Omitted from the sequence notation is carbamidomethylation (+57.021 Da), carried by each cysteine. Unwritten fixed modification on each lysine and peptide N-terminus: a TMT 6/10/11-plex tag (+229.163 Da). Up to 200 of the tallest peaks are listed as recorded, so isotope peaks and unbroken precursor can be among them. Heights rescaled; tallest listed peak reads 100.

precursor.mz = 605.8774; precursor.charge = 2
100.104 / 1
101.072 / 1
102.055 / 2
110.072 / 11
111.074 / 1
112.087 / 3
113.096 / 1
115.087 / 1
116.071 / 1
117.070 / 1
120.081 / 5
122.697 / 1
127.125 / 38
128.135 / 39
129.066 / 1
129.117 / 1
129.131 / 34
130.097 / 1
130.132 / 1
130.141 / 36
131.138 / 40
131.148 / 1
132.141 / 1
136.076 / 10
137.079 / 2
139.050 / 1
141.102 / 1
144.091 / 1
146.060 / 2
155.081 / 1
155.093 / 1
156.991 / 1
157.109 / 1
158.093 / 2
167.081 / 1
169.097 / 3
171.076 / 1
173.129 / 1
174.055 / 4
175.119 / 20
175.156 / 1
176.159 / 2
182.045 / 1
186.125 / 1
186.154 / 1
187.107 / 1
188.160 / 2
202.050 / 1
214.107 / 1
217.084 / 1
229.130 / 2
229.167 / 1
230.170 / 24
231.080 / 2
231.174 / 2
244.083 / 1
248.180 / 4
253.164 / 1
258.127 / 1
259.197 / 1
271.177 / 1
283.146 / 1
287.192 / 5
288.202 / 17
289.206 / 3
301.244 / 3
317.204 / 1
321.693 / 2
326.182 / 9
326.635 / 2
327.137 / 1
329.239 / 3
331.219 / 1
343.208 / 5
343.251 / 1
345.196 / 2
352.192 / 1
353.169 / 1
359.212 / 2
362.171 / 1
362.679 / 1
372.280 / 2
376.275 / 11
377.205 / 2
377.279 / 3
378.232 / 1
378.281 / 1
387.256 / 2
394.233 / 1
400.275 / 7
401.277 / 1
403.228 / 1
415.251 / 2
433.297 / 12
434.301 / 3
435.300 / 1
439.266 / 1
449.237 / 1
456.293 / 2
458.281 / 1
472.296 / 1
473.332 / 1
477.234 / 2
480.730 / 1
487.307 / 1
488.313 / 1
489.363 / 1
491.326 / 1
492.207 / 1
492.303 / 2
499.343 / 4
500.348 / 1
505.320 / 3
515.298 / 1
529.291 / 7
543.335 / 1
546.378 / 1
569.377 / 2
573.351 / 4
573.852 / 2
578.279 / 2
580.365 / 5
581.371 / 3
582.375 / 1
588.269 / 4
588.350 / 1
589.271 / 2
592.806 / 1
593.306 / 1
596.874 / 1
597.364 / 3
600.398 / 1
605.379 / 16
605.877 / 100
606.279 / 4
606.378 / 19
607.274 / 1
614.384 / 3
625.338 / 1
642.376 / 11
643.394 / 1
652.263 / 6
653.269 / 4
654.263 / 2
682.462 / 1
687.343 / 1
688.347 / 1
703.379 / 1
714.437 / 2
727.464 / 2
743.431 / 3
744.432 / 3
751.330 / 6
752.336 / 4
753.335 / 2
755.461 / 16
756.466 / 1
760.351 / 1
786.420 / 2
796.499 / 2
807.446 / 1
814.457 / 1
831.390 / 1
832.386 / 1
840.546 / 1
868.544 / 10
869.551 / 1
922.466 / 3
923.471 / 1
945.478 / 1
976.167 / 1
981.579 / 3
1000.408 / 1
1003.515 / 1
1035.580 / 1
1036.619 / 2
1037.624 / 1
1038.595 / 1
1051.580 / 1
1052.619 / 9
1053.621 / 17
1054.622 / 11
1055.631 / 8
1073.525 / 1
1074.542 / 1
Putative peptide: GQNLLLPAR (very high, 99%)
PTMs: only the fixed ones
Formula: C51[13C]4H96N15[15N]O14
Calculated mass: 1209.7396 Da
Intensity explained: 57%
Bond coverage: 7 of 8
Protein match: Kinetochore associated 1 (KNTC1, A0A8V1A857)
Protein positions: 1256-1264
Organism: Gallus gallus
Residues the ladder does not order: P7-A8
Marked peaks: 175.119: y1 | 343.208: y3 | 456.293: y4 | 569.377: y5 | 682.462: y6 | 796.499: y7 | 287.192: b1 | 415.251: b2 | 529.291: b3 | 642.376: b4 | 755.461: b5 | 868.544: b6 | 157.109: y1-18 | 158.093: y1-17 | 229.130: y2-17 | 326.182: y3-17 | 439.266: y4-17 | 259.197: a1 | 387.256: a2 | 614.384: a4 | 727.464: a5 | 840.546: a6 | 596.874: parent-18^2+ | 597.364: parent-17^2+ | 605.877: parent^2+ | 101.072: imm. Q | 112.087: imm. R-17 | 230.170: intact tag | 127.125: tag reporter | 128.135: tag reporter | 129.131: tag reporter | 130.132: tag reporter | 130.141: tag reporter | 131.138: tag reporter | 131.148: tag reporter | 132.141: tag reporter iso1 | 231.174: intact tag iso1 | 606.378: parent^2+ iso1 | 756.466: b5 iso1 | 869.551: b6 iso1

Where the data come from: Source species: Gallus gallus. Sample conditions: strain: specific-pathogen-free chicken; material: bursa of Fabricius; fraction: 8. Cleavage enzyme: trypsin. Spectra from Q Exactive Plus, fragmentation method HCD.